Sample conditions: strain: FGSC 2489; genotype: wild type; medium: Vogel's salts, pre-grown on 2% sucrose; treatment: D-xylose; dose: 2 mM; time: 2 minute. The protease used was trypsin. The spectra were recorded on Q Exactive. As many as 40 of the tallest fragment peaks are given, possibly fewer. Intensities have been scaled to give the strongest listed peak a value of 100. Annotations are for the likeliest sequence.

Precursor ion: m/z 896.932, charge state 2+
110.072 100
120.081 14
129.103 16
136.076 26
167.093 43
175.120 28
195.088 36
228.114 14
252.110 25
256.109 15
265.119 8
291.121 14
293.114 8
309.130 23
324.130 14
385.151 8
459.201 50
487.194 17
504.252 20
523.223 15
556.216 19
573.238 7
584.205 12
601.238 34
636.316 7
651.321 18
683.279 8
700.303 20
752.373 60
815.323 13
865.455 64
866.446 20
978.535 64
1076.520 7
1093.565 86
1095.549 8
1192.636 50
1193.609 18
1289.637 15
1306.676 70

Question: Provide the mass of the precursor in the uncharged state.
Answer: 1791.849 Da, calculated as (m/z − 1.00728) × 2.

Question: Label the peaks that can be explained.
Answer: y1 (175.120) | y4 (504.252) | y5 (651.321) | y6 (752.373) | y7 (865.455) | y8 (978.535) | y9 (1093.565) | y10 (1192.636) | y11 (1306.676) | b2 (293.114) | b4 (487.194) | b5 (601.238) | b6 (700.303) | b7 (815.323) | b5-NH3 (584.205) | b6-NH3 (683.279) | b11-H2O 2+ (636.316) | a2 (265.119) | a4 (459.201) | a5 (573.238) | GH-CO internal (167.093) | GH internal (195.088) | HN internal (252.110) | GHN internal (309.130) | EGH internal (324.130) | immonium H (110.072) | immonium F (120.081) | immonium Y (136.076)

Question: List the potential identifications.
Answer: YEGHNVDILTFNQSR
Estimated probability: 99%
Lower-ranked matches: none